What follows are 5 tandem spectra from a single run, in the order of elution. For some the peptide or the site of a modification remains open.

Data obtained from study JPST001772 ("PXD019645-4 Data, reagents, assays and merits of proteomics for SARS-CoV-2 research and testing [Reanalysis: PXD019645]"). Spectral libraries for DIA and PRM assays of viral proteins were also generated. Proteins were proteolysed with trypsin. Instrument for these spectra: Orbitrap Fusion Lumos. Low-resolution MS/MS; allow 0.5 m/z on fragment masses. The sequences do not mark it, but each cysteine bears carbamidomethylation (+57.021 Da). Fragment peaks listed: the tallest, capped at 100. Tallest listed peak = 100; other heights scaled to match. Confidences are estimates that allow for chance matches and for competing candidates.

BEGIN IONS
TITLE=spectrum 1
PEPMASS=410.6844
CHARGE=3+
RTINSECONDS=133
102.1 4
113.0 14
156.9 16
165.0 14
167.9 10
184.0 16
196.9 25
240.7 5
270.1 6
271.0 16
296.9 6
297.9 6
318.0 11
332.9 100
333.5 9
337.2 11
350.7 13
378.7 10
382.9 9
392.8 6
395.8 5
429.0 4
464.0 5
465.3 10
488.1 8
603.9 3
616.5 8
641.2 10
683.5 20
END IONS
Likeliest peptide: not identified

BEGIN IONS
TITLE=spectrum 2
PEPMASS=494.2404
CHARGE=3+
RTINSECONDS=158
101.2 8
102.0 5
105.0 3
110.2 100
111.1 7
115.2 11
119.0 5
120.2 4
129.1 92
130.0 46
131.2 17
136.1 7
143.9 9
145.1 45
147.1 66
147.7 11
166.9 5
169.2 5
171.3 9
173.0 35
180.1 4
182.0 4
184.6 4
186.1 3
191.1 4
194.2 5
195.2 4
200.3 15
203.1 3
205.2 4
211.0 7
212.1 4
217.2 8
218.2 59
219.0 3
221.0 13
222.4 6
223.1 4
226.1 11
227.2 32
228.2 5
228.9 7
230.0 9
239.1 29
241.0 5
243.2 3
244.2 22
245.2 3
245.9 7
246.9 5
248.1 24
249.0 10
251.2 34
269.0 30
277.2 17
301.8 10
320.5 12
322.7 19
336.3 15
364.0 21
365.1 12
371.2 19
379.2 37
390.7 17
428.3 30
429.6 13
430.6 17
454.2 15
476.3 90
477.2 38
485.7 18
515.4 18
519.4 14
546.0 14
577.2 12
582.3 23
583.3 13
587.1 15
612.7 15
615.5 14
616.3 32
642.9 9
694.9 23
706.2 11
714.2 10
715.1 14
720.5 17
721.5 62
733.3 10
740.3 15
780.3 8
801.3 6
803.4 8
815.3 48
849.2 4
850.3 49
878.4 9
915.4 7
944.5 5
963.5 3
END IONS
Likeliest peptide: no peptide assigned

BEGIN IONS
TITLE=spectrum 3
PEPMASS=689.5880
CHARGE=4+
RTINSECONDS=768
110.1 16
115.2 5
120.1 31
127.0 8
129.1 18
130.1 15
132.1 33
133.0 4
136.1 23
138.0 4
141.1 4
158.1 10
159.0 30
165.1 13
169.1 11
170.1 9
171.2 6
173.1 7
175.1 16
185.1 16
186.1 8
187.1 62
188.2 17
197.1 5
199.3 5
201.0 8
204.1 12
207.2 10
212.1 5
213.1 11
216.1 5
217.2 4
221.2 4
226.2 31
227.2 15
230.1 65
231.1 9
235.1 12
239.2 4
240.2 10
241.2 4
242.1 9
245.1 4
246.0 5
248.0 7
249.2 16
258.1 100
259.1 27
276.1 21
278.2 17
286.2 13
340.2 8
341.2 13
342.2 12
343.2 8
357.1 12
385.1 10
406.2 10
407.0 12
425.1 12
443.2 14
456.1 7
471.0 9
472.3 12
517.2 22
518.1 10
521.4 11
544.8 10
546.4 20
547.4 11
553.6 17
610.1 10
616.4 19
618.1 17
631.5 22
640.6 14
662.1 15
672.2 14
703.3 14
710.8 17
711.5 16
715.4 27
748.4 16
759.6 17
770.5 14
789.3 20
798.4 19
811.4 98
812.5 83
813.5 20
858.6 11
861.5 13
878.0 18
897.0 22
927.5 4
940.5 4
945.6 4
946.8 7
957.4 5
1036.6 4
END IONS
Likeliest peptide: no confident match

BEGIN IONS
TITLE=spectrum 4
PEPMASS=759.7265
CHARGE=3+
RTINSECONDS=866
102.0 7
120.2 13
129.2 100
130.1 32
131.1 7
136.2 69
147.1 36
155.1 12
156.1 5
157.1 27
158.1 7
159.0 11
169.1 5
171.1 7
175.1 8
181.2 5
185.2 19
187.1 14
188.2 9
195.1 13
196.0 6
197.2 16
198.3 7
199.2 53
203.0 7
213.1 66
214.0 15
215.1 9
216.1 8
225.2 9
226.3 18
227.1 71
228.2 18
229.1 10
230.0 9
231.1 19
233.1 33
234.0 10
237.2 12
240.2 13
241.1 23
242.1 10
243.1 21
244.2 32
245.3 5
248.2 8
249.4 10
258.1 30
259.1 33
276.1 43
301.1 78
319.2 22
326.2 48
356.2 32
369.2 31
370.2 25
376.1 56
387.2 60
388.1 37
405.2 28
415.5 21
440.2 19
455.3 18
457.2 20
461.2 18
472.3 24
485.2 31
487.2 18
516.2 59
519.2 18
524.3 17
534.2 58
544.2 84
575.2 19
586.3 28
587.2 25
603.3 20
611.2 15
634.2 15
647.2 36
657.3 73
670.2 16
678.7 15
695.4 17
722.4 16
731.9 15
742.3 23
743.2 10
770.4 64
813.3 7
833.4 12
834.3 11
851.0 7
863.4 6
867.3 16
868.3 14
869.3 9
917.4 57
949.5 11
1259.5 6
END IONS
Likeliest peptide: none found

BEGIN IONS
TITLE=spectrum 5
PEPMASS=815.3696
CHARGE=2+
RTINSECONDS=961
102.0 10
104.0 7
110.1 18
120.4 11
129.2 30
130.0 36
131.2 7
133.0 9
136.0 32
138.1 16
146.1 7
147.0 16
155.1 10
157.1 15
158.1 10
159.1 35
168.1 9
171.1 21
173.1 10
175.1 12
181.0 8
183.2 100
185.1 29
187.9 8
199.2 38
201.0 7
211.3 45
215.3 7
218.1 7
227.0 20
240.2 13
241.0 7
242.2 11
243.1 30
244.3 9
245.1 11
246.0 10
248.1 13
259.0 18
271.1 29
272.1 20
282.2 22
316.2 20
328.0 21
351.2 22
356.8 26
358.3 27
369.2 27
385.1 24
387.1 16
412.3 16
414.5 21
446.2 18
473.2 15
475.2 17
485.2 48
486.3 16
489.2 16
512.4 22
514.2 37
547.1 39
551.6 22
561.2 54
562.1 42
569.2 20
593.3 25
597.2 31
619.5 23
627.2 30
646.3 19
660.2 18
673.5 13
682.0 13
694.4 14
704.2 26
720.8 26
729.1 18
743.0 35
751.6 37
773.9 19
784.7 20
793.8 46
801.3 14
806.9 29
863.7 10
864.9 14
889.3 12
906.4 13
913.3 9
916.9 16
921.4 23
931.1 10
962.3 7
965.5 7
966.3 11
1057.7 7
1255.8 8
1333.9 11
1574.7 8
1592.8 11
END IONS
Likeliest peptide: no peptide assigned